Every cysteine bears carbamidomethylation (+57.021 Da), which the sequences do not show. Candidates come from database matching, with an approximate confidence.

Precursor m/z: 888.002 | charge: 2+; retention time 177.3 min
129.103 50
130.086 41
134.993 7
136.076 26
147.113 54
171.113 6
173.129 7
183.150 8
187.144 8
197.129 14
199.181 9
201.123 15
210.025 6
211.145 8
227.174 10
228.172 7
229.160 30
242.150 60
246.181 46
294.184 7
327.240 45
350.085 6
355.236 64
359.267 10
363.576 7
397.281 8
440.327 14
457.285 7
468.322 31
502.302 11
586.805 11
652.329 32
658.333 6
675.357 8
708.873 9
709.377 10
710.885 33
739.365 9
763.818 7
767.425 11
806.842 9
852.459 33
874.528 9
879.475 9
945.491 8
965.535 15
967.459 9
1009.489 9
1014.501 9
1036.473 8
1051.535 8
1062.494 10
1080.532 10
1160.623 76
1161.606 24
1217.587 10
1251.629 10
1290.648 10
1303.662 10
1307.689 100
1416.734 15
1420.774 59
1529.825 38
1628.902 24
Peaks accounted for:
129.103  y1-H2O
130.086  y1-NH3
147.113  y1
171.113  internal GL
199.181  internal LI-CO
227.174  internal LI
228.172  y2-H2O
242.150  b3
246.181  y2
327.240  a4
355.236  b4
359.267  y3
397.281  internal GLIL
440.327  a5
457.285  internal MLLV
468.322  b5
586.805  b11 2+
652.329  b12 2+
708.873  b13 2+
709.377  b13 2+ isotope
710.885  y12 2+
767.425  y13 2+
874.528  y7
879.475  precursor-NH3 2+
1160.623  y10
1290.648  y11-NH3
1303.662  b12
1307.689  y11
1416.734  b13
1420.774  y12
1529.825  b14
1628.902  b15
Top hit: AGLILFGNDDRMLLVK - 99%
PTMs: none
Formula: C80H135N21O22S
Calculated monoisotopic mass: 1773.9811 Da
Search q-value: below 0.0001
Protein match: Cytosolic 10-formyltetrahydrofolate dehydrogenase (Aldh1l1, Q8R0Y6)
Precursor neutral mass: 1773.989 Da
Order not shown by the fragments: A1-L3, G7-D9, D10-R11

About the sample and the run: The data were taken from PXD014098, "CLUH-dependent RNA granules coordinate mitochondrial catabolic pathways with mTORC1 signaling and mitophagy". Sample source (organism): Mus musculus. Conditions of this sample: material: primary hepatocytes; genotype: liver-specific Cluh knockout. Protein digestion was performed with trypsin. MS instrument: Q Exactive | fragmentation: HCD.